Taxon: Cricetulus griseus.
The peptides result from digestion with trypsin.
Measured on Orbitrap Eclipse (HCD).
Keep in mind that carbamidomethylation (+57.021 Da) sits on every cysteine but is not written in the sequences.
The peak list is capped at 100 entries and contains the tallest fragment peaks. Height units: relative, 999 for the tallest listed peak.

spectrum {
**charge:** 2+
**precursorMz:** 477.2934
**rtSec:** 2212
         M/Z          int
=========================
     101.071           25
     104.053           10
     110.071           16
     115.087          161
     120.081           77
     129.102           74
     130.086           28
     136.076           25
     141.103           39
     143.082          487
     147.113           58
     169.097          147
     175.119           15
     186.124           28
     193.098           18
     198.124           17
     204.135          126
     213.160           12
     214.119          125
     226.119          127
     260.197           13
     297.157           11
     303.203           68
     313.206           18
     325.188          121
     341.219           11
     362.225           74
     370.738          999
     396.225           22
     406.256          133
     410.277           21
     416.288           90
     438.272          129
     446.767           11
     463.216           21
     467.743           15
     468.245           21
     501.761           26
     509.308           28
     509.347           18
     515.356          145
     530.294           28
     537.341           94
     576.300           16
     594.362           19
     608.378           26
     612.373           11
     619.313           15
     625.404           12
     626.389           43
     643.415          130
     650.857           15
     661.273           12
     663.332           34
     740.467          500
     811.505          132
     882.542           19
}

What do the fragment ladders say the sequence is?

The uncharged mass of the precursor at m/z 477.2934 (2+) is 952.572 Da.

Take water plus a proton (19.018) as the start and read the y series from the C-terminus:
y1 147.113: +128.095 = K
y2 204.135: +57.022 = G
y3 303.203: +99.068 = V
y4 416.288: +113.085 = L/I
y5 515.356: +99.068 = V
y6 643.415: +128.059 = Q
y7 740.467: +97.052 = P
y8 811.505: +71.038 = A
y9 882.542: +71.037 = A
Step from the last y ion to MH+: 71.04 = A

b series from the N-terminal end, starting value H+ (1.007):
b2 143.082: +142.075 = perhaps A + A
b3 214.119: +71.037 = A

matched_peptide = AAAPQVLVGK; calculated_mass = 952.571 Da. Caveat: nothing in these steps tells L from I.

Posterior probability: 99%
Marked peaks: 101.071 -> imm. Q; 115.087 -> a2+; 129.102 -> y1-H2O+; 130.086 -> y1-NH3+; 141.103 -> int AP-CO; 143.082 -> b2+; 147.113 -> y1+; 169.097 -> int AP; 186.124 -> a3+; 198.124 -> int PQ-CO; 204.135 -> y2+; 213.160 -> int VL; 214.119 -> b3+; 226.119 -> int PQ; 297.157 -> int APQ; 303.203 -> y3+; 325.188 -> int PQV; 341.219 -> int QVL; 362.225 -> y7-NH3++; 370.738 -> y7++; 396.225 -> int APQV; 406.256 -> y8++; 416.288 -> y4+; 438.272 -> int PQVL; 515.356 -> y5+; 537.341 -> int PQVLV; 594.362 -> int PQVLVG; 626.389 -> y6-NH3+; 643.415 -> y6+; 740.467 -> y7+; 811.505 -> y8+; 882.542 -> y9+